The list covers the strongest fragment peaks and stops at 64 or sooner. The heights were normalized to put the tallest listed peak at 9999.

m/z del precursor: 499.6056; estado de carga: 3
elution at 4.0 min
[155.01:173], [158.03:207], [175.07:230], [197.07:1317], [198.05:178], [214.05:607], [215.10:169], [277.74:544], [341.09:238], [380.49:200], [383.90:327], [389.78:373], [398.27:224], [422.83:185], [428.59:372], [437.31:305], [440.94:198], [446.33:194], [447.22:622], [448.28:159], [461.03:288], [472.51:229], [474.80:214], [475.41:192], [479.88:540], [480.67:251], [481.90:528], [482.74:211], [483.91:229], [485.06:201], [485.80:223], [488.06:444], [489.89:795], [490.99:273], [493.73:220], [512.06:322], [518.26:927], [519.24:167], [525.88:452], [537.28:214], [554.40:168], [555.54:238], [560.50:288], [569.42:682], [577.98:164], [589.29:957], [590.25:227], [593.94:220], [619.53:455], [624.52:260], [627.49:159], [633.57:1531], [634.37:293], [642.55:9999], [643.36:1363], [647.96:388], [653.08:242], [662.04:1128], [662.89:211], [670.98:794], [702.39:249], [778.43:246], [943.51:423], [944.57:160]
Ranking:
- GRPSRPGSLAASQGR [confident, 99%]
Modified residues: none
Molecular formula: C60H105N25O20
Error: -1.2 ppm
Explained intensity: 58%
Protein match: Uncharacterized protein (10C8.95, Q587H8)
Taxon: Trypanosoma brucei
Precursor neutral mass: 1495.795 Da
Interpreted peaks: 175.07 is y1, 447.22 is y4, 518.26 is y5, 589.29 is y6, 702.39 is y7, 943.51 is y10, 593.94 is y12++, 642.55 is y13++, 525.88 is b11++, 569.42 is b12++, 662.04 is b14++, 197.07 is b2-NH3, 537.28 is b5-NH3, 778.43 is b8-NH3, 633.57 is b13++ or y13-H2O++, 448.28 is y4 iso1, 519.24 is y5 iso1, 590.25 is y6 iso1, 944.57 is y10 iso1

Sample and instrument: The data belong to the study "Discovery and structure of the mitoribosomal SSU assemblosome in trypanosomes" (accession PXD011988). The biological material was derived from Trypanosoma brucei brucei TREU927. Recorded for this sample: strain: TREU927; material: affinity-purified mitoribosomal small subunit assembly intermediate. Enzyme: trypsin. Spectra were acquired on LTQ Orbitrap Elite. Fragments were measured at unit resolution, so match them within 0.5 m/z.